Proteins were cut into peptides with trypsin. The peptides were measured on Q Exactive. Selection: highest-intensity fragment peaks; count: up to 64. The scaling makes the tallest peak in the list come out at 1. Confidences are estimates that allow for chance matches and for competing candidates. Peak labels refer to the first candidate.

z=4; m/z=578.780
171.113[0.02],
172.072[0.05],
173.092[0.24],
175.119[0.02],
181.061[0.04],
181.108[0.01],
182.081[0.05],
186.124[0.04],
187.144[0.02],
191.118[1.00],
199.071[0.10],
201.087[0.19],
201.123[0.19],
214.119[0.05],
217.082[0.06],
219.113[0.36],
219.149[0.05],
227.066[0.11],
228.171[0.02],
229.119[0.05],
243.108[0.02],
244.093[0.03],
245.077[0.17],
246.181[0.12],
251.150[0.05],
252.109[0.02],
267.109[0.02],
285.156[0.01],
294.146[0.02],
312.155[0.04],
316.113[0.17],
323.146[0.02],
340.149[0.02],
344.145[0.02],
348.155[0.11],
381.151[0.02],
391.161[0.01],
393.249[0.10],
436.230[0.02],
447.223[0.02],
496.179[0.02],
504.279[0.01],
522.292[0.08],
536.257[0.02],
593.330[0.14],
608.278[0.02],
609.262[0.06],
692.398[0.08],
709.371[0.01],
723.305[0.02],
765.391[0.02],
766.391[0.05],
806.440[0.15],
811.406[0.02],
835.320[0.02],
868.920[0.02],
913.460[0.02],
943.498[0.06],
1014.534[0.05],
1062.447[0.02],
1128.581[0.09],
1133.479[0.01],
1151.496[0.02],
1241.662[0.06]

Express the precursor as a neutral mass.
2311.091 Da, calculated as (m/z − 1.00728) × 4.

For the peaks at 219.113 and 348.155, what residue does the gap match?
Observed 129.042, residue mass 129.043, matched to glutamate (E).

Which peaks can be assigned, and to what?
246.181 → y2
393.249 → y3
522.292 → y4
593.330 → y5
692.398 → y6
806.440 → y7
943.498 → y8
1014.534 → y9
1128.581 → y10
1241.662 → y11
811.406 → y14^2+
868.920 → y15^2+
219.113 → b2
348.155 → b3
228.171 → y2-18
504.279 → y4-18
191.118 → a2
171.113 → int(VA)
173.092 → int(AE-28)
186.124 → int(NV-28)
201.087 → int(AE)
201.123 → int(DL-28)
214.119 → int(NV)
217.082 → int(ED-28)
227.066 → int(ED-18)
229.119 → int(DL)
244.093 → int(NE)
245.077 → int(ED)
251.150 → int(HL)
252.109 → int(HN)
267.109 → int(EH)
285.156 → int(NVA)
316.113 → int(AED)
323.146 → int(NAH)
344.145 → int(DLD)
381.151 → int(NEH)
436.230 → int(HLNA)
447.223 → int(VAEF)
496.179 → int(DNEH)

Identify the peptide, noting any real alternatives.
FAEDLDNEHLNAHNVAEFVK (confidence 99%)

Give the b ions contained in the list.
b2 and b3.

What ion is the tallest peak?
The peak at m/z 191.118 belongs to a2, i.e. the first 2 residues (FA), charge 1+, minus CO.